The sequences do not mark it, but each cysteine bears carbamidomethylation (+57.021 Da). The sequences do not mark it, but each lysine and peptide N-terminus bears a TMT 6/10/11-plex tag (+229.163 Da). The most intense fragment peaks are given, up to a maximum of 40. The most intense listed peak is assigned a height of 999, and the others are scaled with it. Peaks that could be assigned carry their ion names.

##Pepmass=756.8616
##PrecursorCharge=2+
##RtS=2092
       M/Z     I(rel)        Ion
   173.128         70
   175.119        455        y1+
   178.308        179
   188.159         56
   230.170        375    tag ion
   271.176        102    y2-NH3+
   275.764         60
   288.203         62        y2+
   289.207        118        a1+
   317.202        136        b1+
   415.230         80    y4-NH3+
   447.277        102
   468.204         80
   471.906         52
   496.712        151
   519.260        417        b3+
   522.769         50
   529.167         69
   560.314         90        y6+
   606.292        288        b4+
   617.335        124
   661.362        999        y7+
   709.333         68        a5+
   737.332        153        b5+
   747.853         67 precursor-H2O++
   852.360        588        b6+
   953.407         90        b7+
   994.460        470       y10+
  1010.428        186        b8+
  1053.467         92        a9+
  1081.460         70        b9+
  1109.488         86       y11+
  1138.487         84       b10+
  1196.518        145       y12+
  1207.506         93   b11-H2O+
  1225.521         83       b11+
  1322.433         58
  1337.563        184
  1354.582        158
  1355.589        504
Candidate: SSDSMDTGAGSIR
Confidence in the match: almost certain
Mods: only the fixed ones; Formula: C56[13C]4H102N17[15N]O25S; Precursor mass error: -0.2 ppm; Share of listed intensity explained: 74%; Precursor neutral mass: 1511.709 Da; Peptide ends: one end was not made by the enzyme; Residues whose order the peaks leave open: none

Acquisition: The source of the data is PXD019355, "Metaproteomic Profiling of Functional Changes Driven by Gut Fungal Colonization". Organism of origin: Mus musculus. Digestion was done with trypsin. Instrument: Orbitrap Fusion Lumos, HCD.